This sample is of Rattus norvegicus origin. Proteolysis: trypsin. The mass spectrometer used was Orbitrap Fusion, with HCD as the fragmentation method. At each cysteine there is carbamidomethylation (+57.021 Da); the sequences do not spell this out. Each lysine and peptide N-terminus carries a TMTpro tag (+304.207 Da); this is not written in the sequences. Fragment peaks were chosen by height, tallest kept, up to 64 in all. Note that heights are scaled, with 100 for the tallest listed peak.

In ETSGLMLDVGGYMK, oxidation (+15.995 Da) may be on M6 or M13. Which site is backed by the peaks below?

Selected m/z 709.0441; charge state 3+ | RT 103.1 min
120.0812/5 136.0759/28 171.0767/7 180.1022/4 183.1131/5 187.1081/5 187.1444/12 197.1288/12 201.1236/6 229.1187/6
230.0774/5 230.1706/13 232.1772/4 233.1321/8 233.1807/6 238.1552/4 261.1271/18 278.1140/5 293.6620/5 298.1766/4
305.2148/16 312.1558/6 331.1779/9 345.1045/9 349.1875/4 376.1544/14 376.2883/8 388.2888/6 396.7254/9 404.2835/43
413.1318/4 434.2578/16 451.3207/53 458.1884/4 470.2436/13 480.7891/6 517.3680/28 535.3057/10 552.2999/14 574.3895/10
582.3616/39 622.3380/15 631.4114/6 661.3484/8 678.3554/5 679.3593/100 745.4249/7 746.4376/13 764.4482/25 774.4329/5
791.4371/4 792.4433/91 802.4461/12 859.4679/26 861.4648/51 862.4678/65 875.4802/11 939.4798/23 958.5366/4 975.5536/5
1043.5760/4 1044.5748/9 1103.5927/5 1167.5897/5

The location is M6: ETSGLM[Oxidation]LDVGGYMK. ion(s): y(2) at 582.3616, y(5) at 859.4679 and b(6) at 939.4798 | fits: M6 | does not fit: M13.

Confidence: 0.99
Fragment annotation: 136.0759 (imm. Y); 201.1236 (internal-LD-CO); 229.1187 (internal-LD); 233.1321 (internal-LM[Oxidation]-CO); 261.1271 (internal-LM[Oxidation]); 278.1140 (internal-GGY); 305.2148 (intact tag); 376.1544 (internal-M[Oxidation]LD); 434.2578 (b(1)); 451.3207 (y(1)); 535.3057 (b(2)); 582.3616 (y(2)); 622.3380 (b(3)); 661.3484 (b(4)-H2O); 679.3593 (b(4)); 745.4249 (y(3)); 764.4482 (a(5)); 774.4329 (b(5)-H2O); 792.4433 (b(5)); 802.4461 (y(4)); 859.4679 (y(5)); 875.4802 (b(6)-CH4SO); 939.4798 (b(6)); 958.5366 (y(6)); 1103.5927 (b(8)-CH4SO); 1167.5897 (b(8))